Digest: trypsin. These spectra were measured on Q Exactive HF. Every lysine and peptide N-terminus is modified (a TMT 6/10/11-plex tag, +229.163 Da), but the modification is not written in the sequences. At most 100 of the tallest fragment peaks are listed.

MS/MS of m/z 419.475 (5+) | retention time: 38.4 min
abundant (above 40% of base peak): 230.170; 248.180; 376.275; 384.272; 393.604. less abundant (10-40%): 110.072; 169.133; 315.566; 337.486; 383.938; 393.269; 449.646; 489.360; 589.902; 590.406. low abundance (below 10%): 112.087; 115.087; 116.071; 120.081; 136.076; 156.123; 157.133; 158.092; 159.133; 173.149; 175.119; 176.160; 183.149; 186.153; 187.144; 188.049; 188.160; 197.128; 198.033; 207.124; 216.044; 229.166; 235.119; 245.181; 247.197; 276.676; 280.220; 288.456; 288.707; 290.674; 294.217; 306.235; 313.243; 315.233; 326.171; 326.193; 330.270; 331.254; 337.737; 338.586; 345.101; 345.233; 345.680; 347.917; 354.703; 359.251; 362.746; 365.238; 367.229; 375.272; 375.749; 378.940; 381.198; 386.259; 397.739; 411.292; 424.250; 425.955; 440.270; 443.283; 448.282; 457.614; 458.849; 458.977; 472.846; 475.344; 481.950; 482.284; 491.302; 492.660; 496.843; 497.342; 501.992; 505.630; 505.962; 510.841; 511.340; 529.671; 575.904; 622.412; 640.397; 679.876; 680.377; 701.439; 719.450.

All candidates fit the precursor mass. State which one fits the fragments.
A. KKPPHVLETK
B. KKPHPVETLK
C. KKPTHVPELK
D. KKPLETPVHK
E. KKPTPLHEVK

KKPHPVETLK, candidate B.

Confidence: confident
Matched peaks:
376.275,y1
489.360,y2
245.181,y2^2
590.406,y3
719.450,y4
294.217,b1^2
472.846,b2^2
315.566,b2^3
347.917,b3^3
589.902,b4^2
393.604,b4^3
425.955,b5^3
458.977,b6^3
501.992,b7^3
359.251,y1-17
701.439,y4-18
326.171,int(PVE)
110.072,imm H
230.170,cleaved tag